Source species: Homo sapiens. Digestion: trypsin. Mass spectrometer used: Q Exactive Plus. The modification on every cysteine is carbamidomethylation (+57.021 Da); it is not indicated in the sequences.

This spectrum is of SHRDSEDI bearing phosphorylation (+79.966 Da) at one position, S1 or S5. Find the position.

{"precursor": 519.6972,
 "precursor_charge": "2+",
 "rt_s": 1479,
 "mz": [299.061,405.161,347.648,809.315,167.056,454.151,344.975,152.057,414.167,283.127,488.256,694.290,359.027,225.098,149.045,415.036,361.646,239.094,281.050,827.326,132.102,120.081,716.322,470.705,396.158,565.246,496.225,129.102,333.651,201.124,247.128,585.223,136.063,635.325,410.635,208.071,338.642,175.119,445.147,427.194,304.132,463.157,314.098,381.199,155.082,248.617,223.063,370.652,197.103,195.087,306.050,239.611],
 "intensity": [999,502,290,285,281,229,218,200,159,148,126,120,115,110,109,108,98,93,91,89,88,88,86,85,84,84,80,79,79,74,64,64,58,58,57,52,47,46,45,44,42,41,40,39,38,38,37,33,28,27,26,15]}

Ion(s) b2 at 225.098, b3 at 381.199 and b4 at 496.225: match for S5, no match for S1. The site is S5, and the peptide is written SHRDS(ph)EDI.

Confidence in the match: 0.99
Peak assignments: 132.102 = y1, 247.128 = y2, 225.098 = b2, 381.199 = b3, 496.225 = b4, 248.617 = b4(2+), 454.151 = b7(2+), 716.322 = y6-98, 427.194 = y7-98(2+), 239.611 = b4-18(2+), 565.246 = b5-98, 283.127 = b5-98(2+), 694.290 = b6-98, 347.648 = b6-98(2+), 809.315 = b7-98, 405.161 = b7-98(2+), 445.147 = b7-18(2+), 197.103 = a2, 470.705 = precursor-98(2+)